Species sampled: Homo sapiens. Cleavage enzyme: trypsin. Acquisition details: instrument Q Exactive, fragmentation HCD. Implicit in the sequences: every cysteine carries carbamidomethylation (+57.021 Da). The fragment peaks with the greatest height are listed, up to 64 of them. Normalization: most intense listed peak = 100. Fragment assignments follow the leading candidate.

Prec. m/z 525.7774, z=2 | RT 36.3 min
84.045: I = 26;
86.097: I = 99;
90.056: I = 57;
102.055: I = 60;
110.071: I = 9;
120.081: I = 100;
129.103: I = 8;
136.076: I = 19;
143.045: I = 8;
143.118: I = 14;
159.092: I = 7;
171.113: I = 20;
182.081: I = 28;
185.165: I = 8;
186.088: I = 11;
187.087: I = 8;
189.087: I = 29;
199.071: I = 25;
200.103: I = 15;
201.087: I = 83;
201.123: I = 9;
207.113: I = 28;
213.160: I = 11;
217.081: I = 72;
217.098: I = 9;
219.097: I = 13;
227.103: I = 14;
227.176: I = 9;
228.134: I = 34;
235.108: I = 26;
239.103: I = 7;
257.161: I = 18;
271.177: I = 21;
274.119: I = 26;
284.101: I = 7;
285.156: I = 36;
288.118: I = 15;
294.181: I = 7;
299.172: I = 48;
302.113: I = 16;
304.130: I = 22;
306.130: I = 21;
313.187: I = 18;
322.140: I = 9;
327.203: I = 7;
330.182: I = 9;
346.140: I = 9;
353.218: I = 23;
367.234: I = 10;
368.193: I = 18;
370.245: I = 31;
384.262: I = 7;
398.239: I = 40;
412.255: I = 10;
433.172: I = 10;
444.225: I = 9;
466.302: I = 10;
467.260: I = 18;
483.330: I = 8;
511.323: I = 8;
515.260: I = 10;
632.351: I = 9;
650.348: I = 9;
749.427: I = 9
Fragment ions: 90.056 = y1 +A, 219.097 = y2 +E, 306.130 = y3 +S, 171.113 = b2 +LG, 228.134 = b3 +G, 299.172 = b4 +A, 398.239 = b5 +V, 511.323 = b6 +L, 201.087 = y2-H2O, 288.118 = y3-H2O, 143.118 = a2, 271.177 = a4, 370.245 = a5, 483.330 = a6, 186.088 = int(GGA), 285.156 = int(GGAV), 304.130 = int(SFS-H2O), 322.140 = int(SFS), 84.045 = imm E-H2O, 86.097 = imm L/I, 102.055 = imm E, 120.081 = imm F
Possible identities: {"LGGAVLSFSEA": "firm"}
Modified residues: none | Formula: C47H75N11O16 | Calculated monoisotopic mass: 1049.5393 Da | Mass error: +0.9 ppm | Matched intensity: 56% | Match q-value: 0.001 | Organism: Homo sapiens | Precursor neutral mass: 1049.540 Da | Termini: one end was not made by the enzyme